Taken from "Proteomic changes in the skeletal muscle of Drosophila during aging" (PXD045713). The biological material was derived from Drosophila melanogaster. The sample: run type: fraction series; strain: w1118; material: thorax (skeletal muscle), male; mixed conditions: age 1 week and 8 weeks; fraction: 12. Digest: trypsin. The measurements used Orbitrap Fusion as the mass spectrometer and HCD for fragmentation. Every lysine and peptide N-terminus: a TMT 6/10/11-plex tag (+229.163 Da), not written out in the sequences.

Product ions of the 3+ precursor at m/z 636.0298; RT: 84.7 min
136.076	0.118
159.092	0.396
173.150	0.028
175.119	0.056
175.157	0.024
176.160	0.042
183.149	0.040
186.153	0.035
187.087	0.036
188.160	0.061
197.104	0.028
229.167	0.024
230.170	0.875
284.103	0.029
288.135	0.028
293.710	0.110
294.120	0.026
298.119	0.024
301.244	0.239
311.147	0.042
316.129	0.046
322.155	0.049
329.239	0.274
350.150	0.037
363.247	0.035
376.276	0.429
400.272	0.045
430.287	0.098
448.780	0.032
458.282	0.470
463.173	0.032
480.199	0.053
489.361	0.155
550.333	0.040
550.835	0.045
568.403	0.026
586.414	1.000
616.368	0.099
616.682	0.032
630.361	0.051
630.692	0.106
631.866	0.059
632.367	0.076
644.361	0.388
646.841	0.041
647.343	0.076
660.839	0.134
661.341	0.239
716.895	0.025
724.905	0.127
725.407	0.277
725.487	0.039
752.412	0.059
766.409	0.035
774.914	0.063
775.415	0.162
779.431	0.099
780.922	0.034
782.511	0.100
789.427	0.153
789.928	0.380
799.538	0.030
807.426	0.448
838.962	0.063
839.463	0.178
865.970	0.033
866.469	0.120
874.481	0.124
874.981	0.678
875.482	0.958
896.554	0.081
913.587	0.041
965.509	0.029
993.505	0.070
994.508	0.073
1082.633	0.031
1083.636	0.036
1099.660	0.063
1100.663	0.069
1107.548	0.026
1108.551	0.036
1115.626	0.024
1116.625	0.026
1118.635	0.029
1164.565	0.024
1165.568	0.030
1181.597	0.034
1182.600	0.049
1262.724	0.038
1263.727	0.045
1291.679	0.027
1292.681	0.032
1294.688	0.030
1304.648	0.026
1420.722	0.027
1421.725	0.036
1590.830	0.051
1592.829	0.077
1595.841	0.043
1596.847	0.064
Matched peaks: {"586.414": "y3", "230.170": "tag ion", "458.282": "b2", "807.426": "b4", "376.276": "y1", "159.092": "imm. W", "644.361": "b3", "329.239": "b1", "301.244": "a1", "489.361": "y2", "789.427": "y10(2+)", "660.839": "b8(2+)", "724.905": "y9(2+)", "136.076": "imm. Y", "293.710": "y3(2+)", "630.692": "precursor-17(3+) iso1", "782.511": "y5-17", "779.431": "a4", "616.368": "a3", "430.287": "a2", "896.554": "y6-17", "632.367": "y8(2+) iso1", "994.508": "b5 iso1", "993.505": "b5", "1100.663": "y7 iso1", "1099.660": "y7", "631.866": "y8(2+)", "630.361": "precursor-17(3+)", "322.155": "int. WY-28", "316.129": "int. EW", "1263.727": "y8 iso1", "400.272": "y5(2+)", "550.835": "y7(2+) iso1", "913.587": "y6", "550.333": "y7(2+)", "725.487": "y4-17", "1262.724": "y8", "350.150": "int. WY", "1108.551": "b6 iso1", "1083.636": "y7-17 iso1", "363.247": "y4-17(2+)", "448.780": "y6-17(2+)", "1082.633": "y7-17", "1165.568": "b7 iso1", "799.538": "y5", "965.509": "a5", "288.135": "int. EW-28", "1107.548": "b6", "568.403": "y3-18", "298.119": "int. EW-18", "1164.565": "b7"}
Best match: VEWYWNGRPLK
P(correct): 99%
PTMs: only the fixed ones
Calculated monoisotopic mass: 1905.0667 Da
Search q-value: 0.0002
Measured neutral mass: 1905.068 Da
Order not shown by the fragments: none